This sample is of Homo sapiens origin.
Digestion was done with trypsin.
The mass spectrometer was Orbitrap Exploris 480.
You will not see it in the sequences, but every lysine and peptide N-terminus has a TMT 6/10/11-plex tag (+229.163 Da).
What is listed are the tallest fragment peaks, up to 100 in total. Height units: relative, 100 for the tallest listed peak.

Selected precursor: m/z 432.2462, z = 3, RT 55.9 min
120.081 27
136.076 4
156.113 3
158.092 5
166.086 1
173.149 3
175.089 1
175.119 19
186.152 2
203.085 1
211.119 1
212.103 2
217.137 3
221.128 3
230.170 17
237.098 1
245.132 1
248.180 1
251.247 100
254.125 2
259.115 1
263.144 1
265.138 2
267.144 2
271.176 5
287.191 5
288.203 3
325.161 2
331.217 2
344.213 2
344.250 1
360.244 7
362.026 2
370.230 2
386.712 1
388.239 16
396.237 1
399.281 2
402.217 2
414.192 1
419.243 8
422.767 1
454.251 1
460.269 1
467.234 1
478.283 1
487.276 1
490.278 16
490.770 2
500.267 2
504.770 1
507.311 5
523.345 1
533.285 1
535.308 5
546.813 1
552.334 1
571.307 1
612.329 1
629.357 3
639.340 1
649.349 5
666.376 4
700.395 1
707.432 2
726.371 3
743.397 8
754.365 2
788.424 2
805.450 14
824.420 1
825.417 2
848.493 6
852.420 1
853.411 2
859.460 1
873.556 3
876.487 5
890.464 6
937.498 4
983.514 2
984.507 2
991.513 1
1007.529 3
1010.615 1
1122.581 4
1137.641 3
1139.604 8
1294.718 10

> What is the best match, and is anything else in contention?
GTFNRAMLR
Conf.: 99%

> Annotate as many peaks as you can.
120.081 imm F; 158.092 y1-NH3+; 175.089 internal AM-CO; 175.119 y1+; 203.085 internal AM; 217.137 internal ML-CO; 230.170 cleaved tag; 245.132 internal ML; 271.176 y2-NH3+; 287.191 b1+; 288.203 y2+; 360.244 a2+; 370.230 b2-H2O+; 388.239 b2+; 402.217 y3-NH3+; 419.243 y3+; 454.251 y7++; 490.278 y4+; 504.770 y8++; 507.311 a3+; 535.308 b3+; 629.357 y5-NH3+; 649.349 b4+; 743.397 y6-NH3+; 788.424 b5-NH3+; 805.450 b5+; 848.493 a6+; 859.460 b6-NH3+; 876.487 b6+; 890.464 y7-NH3+; 991.513 y8-NH3+; 1007.529 b7+; 1294.718 precursor+

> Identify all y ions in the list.
y1, y2, y3, y4, y7 and y8.